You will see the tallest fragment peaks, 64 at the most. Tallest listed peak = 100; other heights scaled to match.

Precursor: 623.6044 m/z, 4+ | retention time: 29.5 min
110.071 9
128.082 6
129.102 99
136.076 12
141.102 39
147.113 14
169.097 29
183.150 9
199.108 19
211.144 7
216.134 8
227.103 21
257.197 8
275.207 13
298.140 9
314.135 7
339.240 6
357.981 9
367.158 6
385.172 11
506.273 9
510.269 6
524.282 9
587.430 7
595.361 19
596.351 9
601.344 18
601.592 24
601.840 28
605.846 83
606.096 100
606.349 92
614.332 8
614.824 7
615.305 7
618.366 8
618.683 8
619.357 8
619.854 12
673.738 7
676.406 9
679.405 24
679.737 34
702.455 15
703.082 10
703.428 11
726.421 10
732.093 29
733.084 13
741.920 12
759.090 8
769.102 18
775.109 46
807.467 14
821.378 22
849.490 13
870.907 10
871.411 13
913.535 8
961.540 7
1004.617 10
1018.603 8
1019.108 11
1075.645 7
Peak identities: 147.113 (y1 +K) | 275.207 (y2 +K) | 587.430 (y5 +AIK) | 702.455 (y6 +D) | 1004.617 (y9 +SSK) | 1075.645 (y10 +A) | 619.854 (y11 2+ +Y) | 676.406 (y12 2+ +I) | 741.920 (y13 2+ +M) | 849.490 (y15 2+ +SK) | 913.535 (y16 2+ +K) | 1018.603 (y18 2+ +PL) | 679.405 (y18 3+) | 703.082 (y19 3+ +A) | 732.093 (y20 3+ +S) | 775.109 (y21 3+ +E) | 807.467 (y22 3+ +P) | 605.846 (y22 4+) | 169.097 (b2 +AP) | 298.140 (b3 +E) | 385.172 (b4 +S) | 129.102 (y1-H2O) | 257.197 (y2-H2O) | 367.158 (b4-H2O) | 141.102 (a2) | 619.357 (p-NH3 4+) | 314.135 (int(PES)) | 339.240 (int(PLK)) | 136.076 (Imm-Y) | 606.096 (y22 4+ M+1) | 606.349 (y22 4+ M+2) | 679.737 (y18 3+ M+1) | 1019.108 (y18 2+ M+1)
Candidate: APESAPLKSKMIYASSKDAIKKK
Confidence: confident
PTMs: none; Molecular formula: C111H191N29O33S; Mass error: +0.2 ppm; Bond coverage: 16 of 22; Observed mass: 2490.388 Da; Order not fixed by the main ion series: P6-L7, S9-K10, S15-K17, A19-K21

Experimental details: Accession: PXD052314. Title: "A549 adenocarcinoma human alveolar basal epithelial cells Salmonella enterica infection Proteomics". Species listed for the study: Escherichia coli and Homo sapiens. The sample: strain: A549; material: cells. Which protease was used? None; the peptides were measured undigested. The measurements used Orbitrap Exploris 480 as the mass spectrometer and HCD for fragmentation.